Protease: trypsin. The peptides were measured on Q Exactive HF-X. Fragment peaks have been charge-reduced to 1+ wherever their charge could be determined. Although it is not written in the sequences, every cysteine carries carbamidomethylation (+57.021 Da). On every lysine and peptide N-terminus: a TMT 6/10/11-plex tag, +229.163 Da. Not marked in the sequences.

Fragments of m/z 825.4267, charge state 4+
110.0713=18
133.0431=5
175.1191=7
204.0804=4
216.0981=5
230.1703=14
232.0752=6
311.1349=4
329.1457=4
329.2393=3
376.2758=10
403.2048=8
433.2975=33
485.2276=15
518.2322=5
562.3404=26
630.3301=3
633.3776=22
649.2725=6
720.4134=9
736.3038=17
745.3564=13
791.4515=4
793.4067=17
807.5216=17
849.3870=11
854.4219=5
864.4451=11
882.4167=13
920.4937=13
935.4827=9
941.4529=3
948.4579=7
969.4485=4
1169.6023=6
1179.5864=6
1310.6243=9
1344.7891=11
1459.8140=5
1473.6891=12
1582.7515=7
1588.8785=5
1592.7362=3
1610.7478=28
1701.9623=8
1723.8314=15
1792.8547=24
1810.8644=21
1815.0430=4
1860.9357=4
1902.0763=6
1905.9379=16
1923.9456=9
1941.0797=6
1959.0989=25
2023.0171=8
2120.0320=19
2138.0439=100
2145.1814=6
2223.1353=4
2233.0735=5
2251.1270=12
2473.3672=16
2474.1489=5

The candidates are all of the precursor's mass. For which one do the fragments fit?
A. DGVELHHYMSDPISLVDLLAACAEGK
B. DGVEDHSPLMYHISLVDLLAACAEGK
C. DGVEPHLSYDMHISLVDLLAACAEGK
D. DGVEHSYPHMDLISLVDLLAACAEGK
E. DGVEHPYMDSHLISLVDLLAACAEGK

Answer: B

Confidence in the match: 0.99
Ion assignments: 110.07 [immonium H] | 133.04 [immonium C(cam)] | 204.08 [AC-CO internal] | 230.17 [whole tag] | 232.08 [AC internal] | 376.28 [y1] | 433.30 [y2] | 485.23 [b7^2+] | 562.34 [y3] | 630.33 [b4] | 633.38 [y4] | 745.36 [b5] | 793.41 [y5] | 854.42 [a6] | 864.45 [y6] | 882.42 [b6] | 935.48 [y7] | 941.45 [a7] | 969.45 [b7] | 1179.59 [b9] | 1310.62 [b10] | 1473.69 [b11] | 1582.75 [a12] | 1592.74 [b12-H2O] | 1610.75 [b12] | 1723.83 [b13] | 1792.85 [b14-H2O] | 1810.86 [b14] | 1905.94 [b15-H2O] | 1923.95 [b15] | 2023.02 [b16] | 2120.03 [b17-H2O] | 2138.04 [b17] | 2223.14 [a18] | 2251.13 [b18]